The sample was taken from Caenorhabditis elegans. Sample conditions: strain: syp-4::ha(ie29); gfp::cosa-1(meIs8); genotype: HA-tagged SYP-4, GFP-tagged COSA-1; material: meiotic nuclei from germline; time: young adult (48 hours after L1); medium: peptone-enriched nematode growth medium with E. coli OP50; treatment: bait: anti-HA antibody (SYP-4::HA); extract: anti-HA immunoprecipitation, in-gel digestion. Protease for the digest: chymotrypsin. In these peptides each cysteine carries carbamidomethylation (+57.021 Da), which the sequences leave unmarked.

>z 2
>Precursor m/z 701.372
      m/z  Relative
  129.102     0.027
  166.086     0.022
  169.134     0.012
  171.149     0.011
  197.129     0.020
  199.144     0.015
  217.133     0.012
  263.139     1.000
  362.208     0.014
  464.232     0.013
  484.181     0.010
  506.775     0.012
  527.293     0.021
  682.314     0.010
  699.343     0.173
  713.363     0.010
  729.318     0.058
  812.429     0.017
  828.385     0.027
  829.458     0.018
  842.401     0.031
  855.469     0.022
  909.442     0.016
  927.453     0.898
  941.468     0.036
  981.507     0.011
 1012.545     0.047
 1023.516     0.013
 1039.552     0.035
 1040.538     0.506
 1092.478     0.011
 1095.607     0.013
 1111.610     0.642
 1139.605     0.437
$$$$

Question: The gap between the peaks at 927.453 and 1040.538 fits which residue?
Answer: Measured gap 113.085 versus residue mass 113.084: a match to leucine or isoleucine (L/I).

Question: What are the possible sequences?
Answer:
1) VVGRDGDLDLVPF (confident)

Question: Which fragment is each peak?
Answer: y1 = 166.086, y2 = 263.139, y3 = 362.208, b2 = 199.144, b5 = 527.293, b7 = 699.343, b8 = 812.429, b9 = 927.453, b9^2+ = 464.232, b10 = 1040.538, b11 = 1139.605, b7-NH3 = 682.314, b9-H2O = 909.442, b10-NH3 = 1023.516, a2 = 171.149, a10 = 1012.545, a11 = 1111.610, internal VP-CO = 169.134, internal VP = 197.129

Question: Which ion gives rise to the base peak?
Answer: m/z 263.139 corresponds to y2, i.e. the last 2 residues (PF), charge 1+.

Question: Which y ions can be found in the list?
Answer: y1, y2 and y3.